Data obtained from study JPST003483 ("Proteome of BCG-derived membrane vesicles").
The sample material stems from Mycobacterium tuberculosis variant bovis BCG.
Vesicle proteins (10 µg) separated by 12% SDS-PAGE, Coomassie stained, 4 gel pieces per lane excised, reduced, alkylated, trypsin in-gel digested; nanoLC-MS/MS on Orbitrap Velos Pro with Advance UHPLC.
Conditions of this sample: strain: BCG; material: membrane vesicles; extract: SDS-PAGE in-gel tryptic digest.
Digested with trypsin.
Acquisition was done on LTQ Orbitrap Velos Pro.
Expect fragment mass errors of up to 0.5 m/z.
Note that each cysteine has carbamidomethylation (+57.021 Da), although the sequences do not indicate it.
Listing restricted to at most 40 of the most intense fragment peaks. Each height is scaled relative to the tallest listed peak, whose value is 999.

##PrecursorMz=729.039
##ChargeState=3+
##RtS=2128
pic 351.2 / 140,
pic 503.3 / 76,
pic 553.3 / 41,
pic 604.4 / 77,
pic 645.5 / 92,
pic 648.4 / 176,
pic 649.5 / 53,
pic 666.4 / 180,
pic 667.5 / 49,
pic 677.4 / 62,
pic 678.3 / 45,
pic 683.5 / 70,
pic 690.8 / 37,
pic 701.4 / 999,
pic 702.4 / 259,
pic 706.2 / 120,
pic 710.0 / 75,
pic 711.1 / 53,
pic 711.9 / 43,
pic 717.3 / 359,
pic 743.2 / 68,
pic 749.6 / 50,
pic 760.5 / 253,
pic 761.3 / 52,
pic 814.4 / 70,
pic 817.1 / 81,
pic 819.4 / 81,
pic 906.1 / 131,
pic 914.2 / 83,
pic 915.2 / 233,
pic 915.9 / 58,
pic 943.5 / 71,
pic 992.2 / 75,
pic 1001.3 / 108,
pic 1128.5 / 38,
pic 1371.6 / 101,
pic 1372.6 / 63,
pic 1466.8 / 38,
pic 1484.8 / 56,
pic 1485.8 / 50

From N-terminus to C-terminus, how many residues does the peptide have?
A total of 20 residues.

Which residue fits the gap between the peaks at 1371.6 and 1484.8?
They sit 113.2 apart, and that matches leucine or isoleucine (L/I) (residue mass 113.1).

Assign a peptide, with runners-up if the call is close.
LATAPVITEWCELPTGSSPR [confident]

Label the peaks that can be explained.
- y5, 503.3
- y6, 604.4
- y7, 701.4
- y7^2, 351.2
- y8, 814.4
- y9, 943.5
- y11^2, 645.5
- y12^2, 710.0
- y13^2, 760.5
- y14^2, 817.1
- y16^2, 915.2
- y18^2, 1001.3
- b6, 553.3
- b7, 666.4
- b12, 1371.6
- b13, 1484.8
- b13^2, 743.2
- b17^2, 914.2
- y7-H2O, 683.5
- y16-H2O^2, 906.1
- y18-H2O^2, 992.2
- b7-H2O, 648.4
- b8-H2O, 749.6
- b12-H2O^2, 677.4
- b13-H2O, 1466.8
- b7-H2O 13C, 649.5
- b7 13C, 667.5
- y7 13C, 702.4
- b12 13C, 1372.6
- b13 13C, 1485.8

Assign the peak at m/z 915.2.
At m/z 915.2 the ion is y16^2, which denotes the last 16 residues (PVITEWCELPTGSSPR), charge 2+.

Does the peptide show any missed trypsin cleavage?
It has none.